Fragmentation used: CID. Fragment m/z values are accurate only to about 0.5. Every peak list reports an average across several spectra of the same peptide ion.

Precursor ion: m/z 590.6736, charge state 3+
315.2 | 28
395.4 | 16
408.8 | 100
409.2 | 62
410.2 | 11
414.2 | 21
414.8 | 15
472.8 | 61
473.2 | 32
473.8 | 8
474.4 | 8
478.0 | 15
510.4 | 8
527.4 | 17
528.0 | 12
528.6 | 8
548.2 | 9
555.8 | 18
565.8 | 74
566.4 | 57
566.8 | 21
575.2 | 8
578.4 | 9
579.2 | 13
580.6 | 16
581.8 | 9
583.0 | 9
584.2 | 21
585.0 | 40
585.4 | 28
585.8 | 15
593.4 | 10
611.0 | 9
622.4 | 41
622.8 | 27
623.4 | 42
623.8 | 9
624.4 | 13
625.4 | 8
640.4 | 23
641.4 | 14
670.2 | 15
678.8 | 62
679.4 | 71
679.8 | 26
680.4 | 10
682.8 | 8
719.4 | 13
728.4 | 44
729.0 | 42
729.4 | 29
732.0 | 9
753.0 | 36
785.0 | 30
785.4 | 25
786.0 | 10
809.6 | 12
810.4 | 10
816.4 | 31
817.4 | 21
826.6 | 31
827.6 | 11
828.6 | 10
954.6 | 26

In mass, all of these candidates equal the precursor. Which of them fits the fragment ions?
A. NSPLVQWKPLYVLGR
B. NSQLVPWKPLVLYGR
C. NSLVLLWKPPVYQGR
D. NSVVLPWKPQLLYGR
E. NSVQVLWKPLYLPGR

It's C: NSLVLLWKPPVYQGR. b and y ions with a match: 7 for A, 7 for B, 19 for C, 5 for D and 8 for E.

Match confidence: 0.99
Peak labels: 315.2 = b(3), 408.8 = y(7)^2, 472.8 = y(8)^2, 478.0 = b(8)^2, 527.4 = b(5), 565.8 = y(9)^2, 575.2 = b(10)^2, 585.0 = precursor-H2O^3, 622.4 = y(5), 623.4 = b(6)-NH3, 640.4 = b(6), 678.8 = y(11)^2, 719.4 = y(6), 728.4 = y(12)^2, 785.0 = y(13)^2, 816.4 = y(7), 817.4 = y(7) iso1, 826.6 = b(7), 827.6 = b(7) iso1, 954.6 = b(8)